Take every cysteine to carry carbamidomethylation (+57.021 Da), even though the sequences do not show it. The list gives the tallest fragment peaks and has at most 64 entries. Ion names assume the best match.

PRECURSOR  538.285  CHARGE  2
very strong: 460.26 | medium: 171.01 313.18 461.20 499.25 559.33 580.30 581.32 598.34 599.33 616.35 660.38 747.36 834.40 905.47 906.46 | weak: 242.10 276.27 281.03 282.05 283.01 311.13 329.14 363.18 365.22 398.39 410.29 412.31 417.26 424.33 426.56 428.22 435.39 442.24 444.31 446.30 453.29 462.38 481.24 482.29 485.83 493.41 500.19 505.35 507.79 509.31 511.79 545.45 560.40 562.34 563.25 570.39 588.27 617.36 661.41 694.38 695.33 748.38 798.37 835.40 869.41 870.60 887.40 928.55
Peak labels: b2 = 171.01; b3 = 242.10; y2 = 276.27; b4 = 329.14; y3 = 363.18; y4-H2O = 442.24; y9^2 = 453.29; y4 = 460.26; y4 M+1 = 461.20; b6-H2O = 499.25; b6-H2O M+1 = 500.19; y5 = 559.33; y5 M+1 = 560.40; b7-H2O = 598.34; b7-H2O M+1 = 599.33; b7 = 616.35; b7 M+1 = 617.36; y6 = 660.38; y6 M+1 = 661.41; y7 = 747.36; y7 M+1 = 748.38; y8 = 834.40; y8 M+1 = 835.40; y9 = 905.47; y9 M+1 = 906.46; b10 = 928.55
Sequence: AVASSTVPSKE
Est. probability: 0.99
Close rivals: none found
Chemical formula: C45H78N12O18 | Share of listed intensity explained: 72% | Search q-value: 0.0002 | Organism: Schizosaccharomyces pombe | Measured neutral mass: 1074.555 Da

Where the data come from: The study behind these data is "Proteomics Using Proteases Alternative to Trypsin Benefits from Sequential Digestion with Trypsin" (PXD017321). The sample material stems from Schizosaccharomyces pombe OY26. Sample details: strain: oy26; material: whole cell lysate; extract: in-gel digest with GluC. Digestion enzyme: Glu-C. Recorded with CID fragmentation (instrument: LTQ Orbitrap Elite). Fragment tolerance: 0.5 m/z.